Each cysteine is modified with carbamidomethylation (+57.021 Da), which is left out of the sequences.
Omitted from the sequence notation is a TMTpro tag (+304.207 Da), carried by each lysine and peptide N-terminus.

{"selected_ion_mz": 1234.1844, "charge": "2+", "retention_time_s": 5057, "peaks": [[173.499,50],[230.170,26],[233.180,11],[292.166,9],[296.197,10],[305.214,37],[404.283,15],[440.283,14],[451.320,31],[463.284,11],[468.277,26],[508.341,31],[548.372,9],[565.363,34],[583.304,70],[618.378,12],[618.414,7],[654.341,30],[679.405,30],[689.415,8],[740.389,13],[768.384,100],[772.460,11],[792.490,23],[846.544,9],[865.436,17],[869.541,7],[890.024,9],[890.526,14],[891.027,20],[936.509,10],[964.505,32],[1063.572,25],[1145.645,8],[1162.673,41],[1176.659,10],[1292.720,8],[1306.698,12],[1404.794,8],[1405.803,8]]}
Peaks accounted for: 451.320: y1 | 508.341: y2 | 565.363: y3 | 679.405: y4 | 792.490: y5 | 1162.673: y9 | 1404.794: y11 | 468.277: b1 | 583.304: b2 | 654.341: b3 | 768.384: b4 | 865.436: b5 | 964.505: b6 | 1063.572: b7 | 1176.659: b8 | 1145.645: y9-NH3 | 440.283: a1 | 740.389: a4 | 936.509: a6 | 296.197: int PVV | 305.214: intact tag | 1405.803: y11 isotope
Assignment: YDANPVVIEPSSVLNGGK, very strong
Modifications: only the fixed ones; Chemical formula: C98[13C]14H181N23[15N]4O34; Explained intensity: 71%; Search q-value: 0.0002; Neutral mass: 2466.354 Da; Residues the ladder does not order: P10-V13

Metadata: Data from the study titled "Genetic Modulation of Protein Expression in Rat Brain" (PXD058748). This sample is of Rattus norvegicus origin. Conditions of this sample: material: whole brain. The digestion used trypsin. Instrument: Orbitrap Fusion (fragmentation by HCD).